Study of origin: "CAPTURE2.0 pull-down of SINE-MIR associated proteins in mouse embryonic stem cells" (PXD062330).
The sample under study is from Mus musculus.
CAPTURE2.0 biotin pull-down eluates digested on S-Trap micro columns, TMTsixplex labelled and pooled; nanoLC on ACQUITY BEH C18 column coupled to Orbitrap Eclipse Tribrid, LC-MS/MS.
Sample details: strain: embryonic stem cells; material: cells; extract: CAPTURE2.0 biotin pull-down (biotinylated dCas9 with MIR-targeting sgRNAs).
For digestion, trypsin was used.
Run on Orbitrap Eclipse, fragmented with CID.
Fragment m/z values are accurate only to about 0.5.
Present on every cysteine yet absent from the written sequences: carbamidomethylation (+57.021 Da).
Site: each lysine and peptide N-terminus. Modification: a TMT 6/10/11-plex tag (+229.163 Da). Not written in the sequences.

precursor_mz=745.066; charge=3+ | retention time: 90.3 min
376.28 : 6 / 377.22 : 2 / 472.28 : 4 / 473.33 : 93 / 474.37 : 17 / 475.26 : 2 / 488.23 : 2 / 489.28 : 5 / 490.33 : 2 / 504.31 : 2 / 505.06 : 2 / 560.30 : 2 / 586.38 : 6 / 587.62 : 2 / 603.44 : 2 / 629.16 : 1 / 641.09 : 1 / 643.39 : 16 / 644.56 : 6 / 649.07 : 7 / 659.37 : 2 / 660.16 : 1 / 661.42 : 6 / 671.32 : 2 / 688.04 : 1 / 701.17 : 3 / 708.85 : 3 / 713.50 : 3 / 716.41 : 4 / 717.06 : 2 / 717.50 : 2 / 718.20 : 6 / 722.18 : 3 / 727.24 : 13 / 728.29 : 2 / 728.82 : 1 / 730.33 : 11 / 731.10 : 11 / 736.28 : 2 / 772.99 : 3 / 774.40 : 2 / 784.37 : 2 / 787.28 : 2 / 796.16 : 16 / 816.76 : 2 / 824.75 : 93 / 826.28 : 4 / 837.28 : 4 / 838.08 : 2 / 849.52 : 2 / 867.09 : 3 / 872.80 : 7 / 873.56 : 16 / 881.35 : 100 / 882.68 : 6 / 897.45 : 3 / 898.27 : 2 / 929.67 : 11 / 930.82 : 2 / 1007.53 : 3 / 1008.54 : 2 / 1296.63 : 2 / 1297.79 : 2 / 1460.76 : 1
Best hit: IFFQELCEYMGLPK, probability 0.99
Monoisotopic mass: 2232.1729 Da; Explained intensity: 74%; Precursor neutral mass: 2232.176 Da
Peak labels:
  376.28 y1
  473.33 y2
  586.38 y3
  643.39 y4
  774.40 y5
  1007.53 b6
  1296.63 b8
  649.07 b8++
  730.33 b9++
  796.16 b10++
  824.75 b11++
  881.35 b12++
  929.67 b13++
  661.42 y9-H2O++
  472.28 b2-H2O
  377.22 y1 isotope
  474.37 y2 isotope
  644.56 y4 isotope
  1008.54 b6 isotope
  1297.79 b8 isotope